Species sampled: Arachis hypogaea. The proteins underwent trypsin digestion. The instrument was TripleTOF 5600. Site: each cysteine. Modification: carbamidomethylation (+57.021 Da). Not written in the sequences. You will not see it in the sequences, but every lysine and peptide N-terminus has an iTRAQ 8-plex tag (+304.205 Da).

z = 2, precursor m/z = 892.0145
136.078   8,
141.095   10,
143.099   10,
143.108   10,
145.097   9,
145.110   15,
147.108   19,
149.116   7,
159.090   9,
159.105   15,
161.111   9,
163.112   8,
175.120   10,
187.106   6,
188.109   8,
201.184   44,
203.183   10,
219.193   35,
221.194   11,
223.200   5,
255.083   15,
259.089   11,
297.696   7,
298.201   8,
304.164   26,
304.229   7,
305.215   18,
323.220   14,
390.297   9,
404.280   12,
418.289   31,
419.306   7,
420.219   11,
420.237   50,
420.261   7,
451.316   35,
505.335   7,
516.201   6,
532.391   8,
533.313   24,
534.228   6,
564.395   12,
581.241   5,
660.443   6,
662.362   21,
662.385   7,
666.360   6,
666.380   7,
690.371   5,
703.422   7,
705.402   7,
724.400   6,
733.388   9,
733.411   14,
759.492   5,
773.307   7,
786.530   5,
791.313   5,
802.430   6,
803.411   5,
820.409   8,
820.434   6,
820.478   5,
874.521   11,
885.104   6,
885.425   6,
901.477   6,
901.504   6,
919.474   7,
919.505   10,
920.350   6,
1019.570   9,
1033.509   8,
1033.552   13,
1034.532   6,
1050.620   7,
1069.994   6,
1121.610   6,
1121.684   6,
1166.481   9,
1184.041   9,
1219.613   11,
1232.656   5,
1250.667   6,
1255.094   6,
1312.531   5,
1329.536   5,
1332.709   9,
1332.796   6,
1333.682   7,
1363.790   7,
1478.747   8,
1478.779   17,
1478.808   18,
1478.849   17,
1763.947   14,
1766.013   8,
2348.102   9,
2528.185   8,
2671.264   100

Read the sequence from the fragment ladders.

The 2+ precursor at m/z 892.0145 corresponds to a neutral mass of 1782.014 Da.

y ions in order from the C-terminus, measured from water plus a proton (19.018):
y1 451.316: +432.298 = K(+304.21)
y2 564.395: +113.079 = L/I
y(n) 1050.620: +486.225 = a gap of unknown composition
y(n) 1363.790: +313.170 = a gap of unknown composition
From the end of the y ladder to the whole peptide (MH+): 419.23 = D with the terminal +304.21

b ions in order from the N-terminus, measured from a proton (1.007):
b1 420.237: +419.230 = D with the terminal +304.21
b2 533.313: +113.076 = L/I
b3 662.362: +129.049 = E
b4 733.411: +71.049 = A
b5 820.434: +87.023 = S
b6 919.505: +99.071 = V
b7 1033.552: +114.047 = N
b8 1219.613: +186.061 = W
b9 1332.709: +113.096 = L/I
Whole peptide (MH+, less water) minus the last b ion: 432.30 = K(+304.21)

Calculated mass 1782.014 Da; matched peptide DIEASVNWLK. These steps cannot tell L from I.

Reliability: very high
What each peak is:
b1: 420.24
y1: 451.32
b2: 533.31
b3: 662.36
b4: 733.41
b7: 1033.55
y2: 564.40
b8: 1219.61
b6: 919.51
imm(W): 159.09
b9: 1332.71
a2: 505.34
y9: 1363.79
a4: 705.40
y6: 1050.62
y7: 1121.68
b5-H2O: 802.43
b5: 820.43
b6-H2O: 901.50